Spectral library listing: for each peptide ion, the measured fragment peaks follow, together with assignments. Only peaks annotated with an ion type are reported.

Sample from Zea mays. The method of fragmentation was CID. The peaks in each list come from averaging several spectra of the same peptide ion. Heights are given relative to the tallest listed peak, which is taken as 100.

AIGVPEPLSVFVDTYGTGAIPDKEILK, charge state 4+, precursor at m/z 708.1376
242.144 28 b3+
313.219 37 a4+
341.211 34 b4+
437.233 27 internal PEPL
524.266 18 internal PEPLS
567.304 40 b6+
621.349 31 y12++
630.408 18 y5+
702.879 26 y13++
753.403 39 y14++
755.068 31 y21+++
810.915 70 y15++
830.431 31 y23+++
842.487 100 y7+
846.460 21 b9-H2O+
847.467 22 b9-H2O+ iso1
860.450 53 y16++
864.471 25 b9+
933.982 49 y17++
945.530 17 b10-H2O+
955.568 18 y8+
963.539 29 b10+
1027.029 24 y19++
1027.533 34 y19++ iso1
1083.618 25 y10+
1132.093 21 y21++
1241.688 20 y12+
Reliability: 0.99